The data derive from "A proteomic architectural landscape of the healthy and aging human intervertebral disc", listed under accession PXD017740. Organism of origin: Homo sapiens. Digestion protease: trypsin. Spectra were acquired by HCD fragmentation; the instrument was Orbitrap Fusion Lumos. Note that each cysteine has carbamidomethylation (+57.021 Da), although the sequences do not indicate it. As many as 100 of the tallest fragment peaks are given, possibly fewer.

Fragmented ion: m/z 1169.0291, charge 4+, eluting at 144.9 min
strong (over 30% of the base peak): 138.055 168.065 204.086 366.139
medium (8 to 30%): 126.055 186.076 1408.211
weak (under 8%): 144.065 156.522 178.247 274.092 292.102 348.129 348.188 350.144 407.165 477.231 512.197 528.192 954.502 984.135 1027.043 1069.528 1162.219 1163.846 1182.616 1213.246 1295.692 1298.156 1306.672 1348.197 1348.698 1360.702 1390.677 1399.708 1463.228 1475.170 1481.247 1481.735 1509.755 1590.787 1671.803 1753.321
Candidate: AFEN(HexNAc4Hex5Fuc1NeuAc1)VTDLQWLILDHNLLENSK with an M+1 precursor
Posterior probability: 90%
Next best: none
Formula: C197H311N35O94
Calculated monoisotopic mass: 4671.0632 Da
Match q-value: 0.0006
From protein: Lumican (LUM, P51884)
Residues: 85-106
Protein's organism: Homo sapiens
Observed mass: 4672.087 Da (M+1 peak)
Ions assigned:
348.188,y3 +NSK
477.231,y4 +E
954.502,y8
1069.528,y9 +D
1182.616,y10 +L
1295.692,y11 +I
138.055,HexNAc fragment oxonium
144.065,HexNAc fragment oxonium
168.065,HexNAc-2H2O oxonium
186.076,HexNAc-H2O oxonium
204.086,HexNAc oxonium
274.092,NeuAc-H2O oxonium
292.102,NeuAc oxonium
366.139,HexHexNAc oxonium
512.197,HexHexNAcFuc oxonium
528.192,Hex2HexNAc oxonium
1306.672,Y0^2
1408.211,Y1^2
1481.247,Y1+Fuc^2
1509.755,Y2^2
1590.787,Y3^2
1671.803,Y4^2
1481.735,Y1+Fuc^2 M+1